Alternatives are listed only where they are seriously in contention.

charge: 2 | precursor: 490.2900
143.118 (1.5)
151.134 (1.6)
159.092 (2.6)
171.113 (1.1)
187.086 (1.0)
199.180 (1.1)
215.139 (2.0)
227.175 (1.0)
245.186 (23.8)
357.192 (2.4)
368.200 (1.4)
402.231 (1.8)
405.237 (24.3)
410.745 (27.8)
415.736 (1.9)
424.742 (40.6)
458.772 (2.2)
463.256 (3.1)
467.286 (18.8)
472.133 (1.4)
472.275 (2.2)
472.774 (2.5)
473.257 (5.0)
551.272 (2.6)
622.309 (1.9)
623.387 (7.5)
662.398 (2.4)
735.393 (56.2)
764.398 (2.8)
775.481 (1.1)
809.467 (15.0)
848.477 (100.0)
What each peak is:
mz,ion
245.186,y(2)
623.387,y(6)
809.467,y(7)
405.237,y(7)²⁺
171.113,b(2)
357.192,b(3)
551.272,b(5)
622.309,b(6)
735.393,b(7)
368.200,b(7)²⁺
848.477,b(8)
424.742,b(8)²⁺
227.175,y(2)-H2O
415.736,b(8)-H2O²⁺
143.118,a(2)
159.092,Imm-W
Suggested sequence: GLWGHALLL (firm, 99%)
Calculated monoisotopic mass: 978.5651 Da
Error: +0.4 ppm
Bond coverage: 6 of 8
From protein: Protein transport protein Sec16A (SEC16A, O15027)

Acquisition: The sample was taken from Homo sapiens. Experimental condition: material: CD34-enriched hematopoietic progenitor cells from mobilized blood; clinical group: benign (no hematological malignancy); extract: HLA class I peptides (W6/32 immunoaffinity); method: nano-LC-MS/MS, Orbitrap Fusion Lumos, CID, positive. Note that the peptides were measured with no protease digestion. Fragmentation: CID.